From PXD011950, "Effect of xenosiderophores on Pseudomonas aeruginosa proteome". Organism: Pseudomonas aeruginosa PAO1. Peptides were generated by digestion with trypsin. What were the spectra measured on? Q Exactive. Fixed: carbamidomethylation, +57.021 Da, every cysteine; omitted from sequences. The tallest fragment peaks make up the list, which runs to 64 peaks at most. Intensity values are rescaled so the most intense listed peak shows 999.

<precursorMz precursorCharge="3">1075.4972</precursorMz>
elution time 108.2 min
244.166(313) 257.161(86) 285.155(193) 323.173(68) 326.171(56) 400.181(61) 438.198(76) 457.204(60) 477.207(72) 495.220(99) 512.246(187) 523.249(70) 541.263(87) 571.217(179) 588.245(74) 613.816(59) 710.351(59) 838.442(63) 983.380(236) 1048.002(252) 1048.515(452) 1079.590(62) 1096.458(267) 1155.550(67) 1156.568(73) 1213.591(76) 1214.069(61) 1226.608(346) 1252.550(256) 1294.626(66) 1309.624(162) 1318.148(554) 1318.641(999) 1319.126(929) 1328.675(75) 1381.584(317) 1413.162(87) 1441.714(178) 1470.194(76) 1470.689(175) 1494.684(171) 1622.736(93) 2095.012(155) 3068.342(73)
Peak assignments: 710.351 y6, 838.442 y7 +K, 1226.608 y11, 613.816 y11^2, 1441.714 y14 +GGT, 1214.069 y23^2, 1319.126 y25^2 +PL, 1413.162 y27^2 +GM, 1470.689 y28^2 +D, 285.155 b3 +NGL, 400.181 b4 +D, 457.204 b5 +G, 588.245 b6 +M, 571.217 b6-NH3, 257.161 a3, 326.171 int(PLD)
Sequences that fit:
- NGLDGMPLDDQ[Deamidated]PEASELGGTPSGFKGEVYSR, probability 0.70
Measured neutral mass: 3223.470 Da